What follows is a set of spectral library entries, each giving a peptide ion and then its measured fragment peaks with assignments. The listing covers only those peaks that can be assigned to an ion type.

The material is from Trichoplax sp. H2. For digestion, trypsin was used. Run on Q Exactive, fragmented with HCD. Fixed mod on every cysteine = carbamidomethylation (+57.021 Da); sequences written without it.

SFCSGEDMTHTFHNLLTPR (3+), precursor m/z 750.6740
[
* (207.113, 999) a2
* (1008.456, 255) y17(2+)
* (928.442, 243) y16(2+)
* (235.107, 198) b2
* (272.172, 128) y2
* (373.220, 122) y3
* (884.924, 121) y15(2+)
* (713.430, 120) y6
* (1098.602, 117) y9
* (791.895, 107) y13(2+)
* (618.336, 105) y10(2+)
* (997.551, 95) y8
* (850.488, 94) y7
* (395.139, 90) b3
* (599.386, 78) y5
* (734.384, 70) y12(2+)
* (1235.666, 67) y10
* (999.945, 67) y17-17(2+)
* (672.639, 66) y17(3+)
* (248.070, 64) internal CS
* (486.303, 61) y4
* (668.861, 58) y11(2+)
* (220.075, 50) internal CS-28
* (175.119, 41) y1
* (255.144, 40) y2-17
* (919.934, 40) y16-17(2+)
* (308.105, 39) internal FC
* (999.441, 37) y17-18(2+)
* (239.113, 34) internal TH
* (1336.707, 20) y11
* (305.091, 18) internal CSG
* (609.827, 18) y10-17(2+)
* (876.414, 16) y15-17(2+)
* (217.097, 16) b2-18
* (919.436, 16) y16-18(2+)
* (549.806, 15) y9(2+)
* (609.333, 14) y10-18(2+)
* (389.131, 14) internal SGED
* (659.855, 13) y11-18(2+)
* (302.099, 13) internal GED
* (875.918, 13) y15-18(2+)
]
P(correct): 0.99

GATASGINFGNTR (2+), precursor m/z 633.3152
[
* (212.103, 999) b3-18
* (965.476, 997) y9
* (878.449, 920) y8
* (708.339, 809) y6
* (230.113, 604) b3
* (283.139, 480) b4-18
* (447.231, 387) y4
* (821.420, 349) y7
* (594.297, 275) y5
* (145.097, 272) internal AT-28
* (370.173, 217) b5-18
* (175.119, 213) y1
* (1036.507, 213) y10
* (173.092, 206) internal AT
* (101.071, 133) a2
* (129.066, 125) b2
* (301.150, 88) b4
* (216.097, 85) internal NT
* (540.280, 83) b7-18
* (159.076, 70) internal AS
* (388.186, 68) b5
* (691.316, 66) y6-17
* (155.082, 66) internal AT-18
* (510.247, 66) y10-17(2+)
]
P(correct): 0.99